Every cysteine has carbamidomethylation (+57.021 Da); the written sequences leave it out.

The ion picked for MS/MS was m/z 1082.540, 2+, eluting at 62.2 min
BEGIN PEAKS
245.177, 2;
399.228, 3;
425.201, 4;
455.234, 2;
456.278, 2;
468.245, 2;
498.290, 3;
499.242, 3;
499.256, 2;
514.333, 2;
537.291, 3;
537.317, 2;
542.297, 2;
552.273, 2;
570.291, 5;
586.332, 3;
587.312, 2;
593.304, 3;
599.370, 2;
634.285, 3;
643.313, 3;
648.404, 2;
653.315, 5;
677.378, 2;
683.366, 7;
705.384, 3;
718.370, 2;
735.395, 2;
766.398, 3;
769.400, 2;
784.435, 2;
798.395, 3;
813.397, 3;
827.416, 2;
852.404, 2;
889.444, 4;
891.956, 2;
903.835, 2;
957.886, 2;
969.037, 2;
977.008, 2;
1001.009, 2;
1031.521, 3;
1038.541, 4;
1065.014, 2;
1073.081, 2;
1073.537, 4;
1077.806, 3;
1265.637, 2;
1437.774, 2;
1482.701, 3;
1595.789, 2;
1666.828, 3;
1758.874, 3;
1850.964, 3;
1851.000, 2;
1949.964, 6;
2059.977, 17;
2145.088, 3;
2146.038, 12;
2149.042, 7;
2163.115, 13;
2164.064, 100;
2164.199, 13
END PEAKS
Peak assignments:
* 425.201 = y3+ +YDK
* 653.315 = y5+ +DL
* 766.398 = y6+ +I
* 1265.637 = y11+
* 1949.964 = y19+
* 499.256 = b6+
* 570.291 = b7+ +A
* 683.366 = b8+ +L
* 798.395 = b9+ +D
* 552.273 = b7-H2O+
* 542.297 = a7+
* 1073.537 = precursor-H2O++
* 2164.064 = precursor+
Putative peptide: VDGAGVALDTDLDGVIDLYDK
How sure: 90%
Modified residues: none | Molecular formula: C94H150N22O36 | Bonds covered: 9 of 20 | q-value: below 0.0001

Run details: Sample origin: Chryseobacterium nematophagum. Digestion: trypsin. Spectra were acquired on timsTOF HT.